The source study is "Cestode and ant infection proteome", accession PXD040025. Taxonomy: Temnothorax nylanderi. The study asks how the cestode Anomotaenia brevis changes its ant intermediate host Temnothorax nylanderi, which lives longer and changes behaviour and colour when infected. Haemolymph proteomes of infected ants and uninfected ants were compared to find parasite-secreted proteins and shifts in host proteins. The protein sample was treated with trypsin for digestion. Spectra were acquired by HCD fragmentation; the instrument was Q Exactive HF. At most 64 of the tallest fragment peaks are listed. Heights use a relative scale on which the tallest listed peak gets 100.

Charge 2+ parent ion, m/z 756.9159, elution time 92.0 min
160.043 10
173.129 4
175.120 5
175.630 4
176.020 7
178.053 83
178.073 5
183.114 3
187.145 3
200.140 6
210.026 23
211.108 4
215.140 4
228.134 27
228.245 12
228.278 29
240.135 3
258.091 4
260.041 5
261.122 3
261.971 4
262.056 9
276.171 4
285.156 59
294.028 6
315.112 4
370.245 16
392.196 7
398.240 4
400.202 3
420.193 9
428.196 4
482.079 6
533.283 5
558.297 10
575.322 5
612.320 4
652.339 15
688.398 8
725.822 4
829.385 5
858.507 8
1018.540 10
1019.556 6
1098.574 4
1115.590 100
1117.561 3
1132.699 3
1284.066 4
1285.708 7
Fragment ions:
| m/z | ion |
|---|---|
| 175.120 | y1 +R |
| 276.171 | y2 +T |
| 575.322 | y5 +AVE |
| 688.398 | y6 +I |
| 858.507 | y8 +GI |
| 1018.540 | y9 +C[+57.0215] |
| 1115.590 | y10 +P |
| 558.297 | y10(2+) |
| 1285.708 | y12 +GI |
| 228.134 | b2 +[+57.0215]-LG |
| 285.156 | b3 +G |
| 398.240 | b4 +I |
| 1098.574 | y10-17 |
| 200.140 | a2 |
| 370.245 | a4 |
| 258.091 | PC[+57.0215] internal |
| 315.112 | PC[+57.0215]G internal |
| 428.196 | GIPC[+57.0215] internal |
| 612.320 | PC[+57.0215]GIIA internal |
Top hit: [+57.0215]-LGGIPC[+57.0215]GIIAVETR 70% or other 30%
Neutral mass: 1511.817 Da